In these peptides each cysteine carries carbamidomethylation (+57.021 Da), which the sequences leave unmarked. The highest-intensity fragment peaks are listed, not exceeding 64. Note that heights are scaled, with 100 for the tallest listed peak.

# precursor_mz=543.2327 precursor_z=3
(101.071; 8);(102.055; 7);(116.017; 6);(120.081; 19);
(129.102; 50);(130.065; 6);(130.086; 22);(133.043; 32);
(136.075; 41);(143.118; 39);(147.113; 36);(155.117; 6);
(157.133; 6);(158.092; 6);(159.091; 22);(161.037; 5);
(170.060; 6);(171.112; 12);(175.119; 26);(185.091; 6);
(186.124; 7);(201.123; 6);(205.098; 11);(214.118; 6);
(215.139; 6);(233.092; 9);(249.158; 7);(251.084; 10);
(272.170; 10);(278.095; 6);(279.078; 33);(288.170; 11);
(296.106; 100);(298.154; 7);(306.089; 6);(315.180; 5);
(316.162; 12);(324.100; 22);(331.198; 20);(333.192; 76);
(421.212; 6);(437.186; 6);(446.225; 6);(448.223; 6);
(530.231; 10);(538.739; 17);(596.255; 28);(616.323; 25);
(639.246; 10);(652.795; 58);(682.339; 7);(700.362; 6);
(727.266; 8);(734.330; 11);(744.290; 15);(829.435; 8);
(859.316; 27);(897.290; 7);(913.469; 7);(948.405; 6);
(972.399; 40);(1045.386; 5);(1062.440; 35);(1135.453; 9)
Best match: CYLDQNDRDDWK
Assignment confidence: 99%
PTMs: only the fixed ones
Formula: C68H98N20O25S
Calculated monoisotopic mass: 1626.6733 Da
Explained intensity: 53%
Precursor neutral mass: 1626.676 Da
Order not shown by the fragments: N6-D9
Identified fragments: 101.071 is immonium Q | 129.102 is y1-H2O | 130.086 is y1-NH3 | 133.043 is a1 | 136.075 is immonium Y | 147.113 is y1 | 159.091 is immonium W | 296.106 is a2 | 306.089 is b2-H2O | 315.180 is y2-H2O | 316.162 is y2-NH3 | 324.100 is b2 | 333.192 is y2 | 437.186 is b3 | 448.223 is y3 | 530.231 is y8-NH3++ | 538.739 is y8++ | 596.255 is y9++ | 639.246 is b10-H2O++ | 652.795 is y10++ | 734.330 is y11++ | 948.405 is y7

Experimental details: Species of origin: Marchantia polymorpha. Protease: trypsin. Acquisition: HCD on Q Exactive Plus.